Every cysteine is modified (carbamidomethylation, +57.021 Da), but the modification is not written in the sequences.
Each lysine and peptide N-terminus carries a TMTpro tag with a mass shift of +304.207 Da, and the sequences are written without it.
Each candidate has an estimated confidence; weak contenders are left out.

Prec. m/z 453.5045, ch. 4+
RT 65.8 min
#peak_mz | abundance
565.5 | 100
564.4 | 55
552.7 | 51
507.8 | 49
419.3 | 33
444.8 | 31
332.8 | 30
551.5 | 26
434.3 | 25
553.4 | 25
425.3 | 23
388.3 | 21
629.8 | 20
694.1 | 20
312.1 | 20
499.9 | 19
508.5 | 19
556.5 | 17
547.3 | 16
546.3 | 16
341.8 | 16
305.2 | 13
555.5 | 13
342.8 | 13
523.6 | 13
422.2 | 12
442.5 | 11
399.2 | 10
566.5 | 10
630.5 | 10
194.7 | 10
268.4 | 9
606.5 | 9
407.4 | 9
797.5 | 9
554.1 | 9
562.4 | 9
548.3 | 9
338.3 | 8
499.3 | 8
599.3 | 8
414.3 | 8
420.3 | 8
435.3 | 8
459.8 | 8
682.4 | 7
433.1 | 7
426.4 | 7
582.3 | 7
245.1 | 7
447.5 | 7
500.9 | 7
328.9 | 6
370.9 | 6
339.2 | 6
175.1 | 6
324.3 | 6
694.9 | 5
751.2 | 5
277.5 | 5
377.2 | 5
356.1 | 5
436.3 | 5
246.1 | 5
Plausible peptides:
- NYKDEQLHR: 99%
Elemental formula: C67[13C]14H129N19[15N]4O23; Precursor mass error: -5.2 ppm; Bond coverage: 8 of 8; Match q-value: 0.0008; Source protein: Rapamycin-insensitive companion of mTOR (RICTOR, Q6R327); Measured neutral mass: 1809.989 Da; Order taken from the database: none
Peak identities:
- 565.5: b4++
- 564.4: b2-H2O
- 507.8: b3++
- 419.3: b1
- 332.8: y5-H2O++
- 553.4: y4
- 425.3: y3
- 629.8: b5++
- 694.1: b6++
- 312.1: y2
- 556.5: b4-H2O++
- 341.8: y5++
- 399.2: y6++
- 797.5: y6
- 420.3: b1 isotope
- 682.4: y5
- 426.4: y3 isotope
- 582.3: b2
- 175.1: y1
- 277.5: y4++

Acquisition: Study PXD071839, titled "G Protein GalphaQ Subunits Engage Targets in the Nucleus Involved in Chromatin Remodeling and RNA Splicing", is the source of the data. Biological source: Homo sapiens. The sample: strain: HEK293A; material: cells; extract: streptavidin pulldown of biotinylated proteins; multiplexed conditions: Galphaq(Q209L)-TurboID, Galphaq(wild type)-TurboID, TurboID-CaaX control. Proteolysis was carried out with trypsin. Instrument = Orbitrap Fusion; fragmentation = CID. Low-resolution MS/MS; allow 0.5 m/z on fragment masses.